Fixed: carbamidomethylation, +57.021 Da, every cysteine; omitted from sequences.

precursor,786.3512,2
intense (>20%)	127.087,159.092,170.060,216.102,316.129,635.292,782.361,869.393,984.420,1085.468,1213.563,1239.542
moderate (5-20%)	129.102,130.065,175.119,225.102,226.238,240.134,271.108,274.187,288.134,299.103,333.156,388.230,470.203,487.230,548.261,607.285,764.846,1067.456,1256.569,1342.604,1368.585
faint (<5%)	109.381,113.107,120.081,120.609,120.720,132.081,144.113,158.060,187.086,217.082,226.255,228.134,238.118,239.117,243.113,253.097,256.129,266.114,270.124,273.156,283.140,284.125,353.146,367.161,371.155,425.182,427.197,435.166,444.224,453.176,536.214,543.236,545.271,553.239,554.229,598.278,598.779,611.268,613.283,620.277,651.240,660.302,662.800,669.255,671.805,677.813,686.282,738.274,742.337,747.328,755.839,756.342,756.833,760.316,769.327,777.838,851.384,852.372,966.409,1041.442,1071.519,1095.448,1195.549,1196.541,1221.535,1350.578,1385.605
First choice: WEK(carb)TDSFSCNVR
Confidence: highly likely
Mods: carbamylation on K3; Chemical formula: C66H98N20O23S; Matched intensity: 58%; Backbone bonds with an ion: 11 of 11; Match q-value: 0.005
Identified fragments:
F immonium	120.081
W immonium	159.092
y1	175.119
int TD	217.082
int K(carb)T	273.156
y2	274.187
a2	288.134
b2	316.129
y3	388.230
b3-NH3	470.203
b3	487.230
y9++	543.236
y4	548.261
y10-NH3++	620.277
y5	635.292
b5-NH3	686.282
parent-NH3++	777.838
y6	782.361
y7-H2O	851.384
y7-NH3	852.372
y7	869.393
y8-H2O	966.409
y8	984.420
y9-H2O	1067.456
y9	1085.468
y10-NH3	1239.542
y10	1256.569
y11-NH3	1368.585
y11	1385.605

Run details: The sample analysed here came from Homo sapiens. The sample: material: spinal cord. The proteins underwent trypsin digestion. The peptide ions were fragmented by HCD; the mass spectrometer was Orbitrap Exploris 480.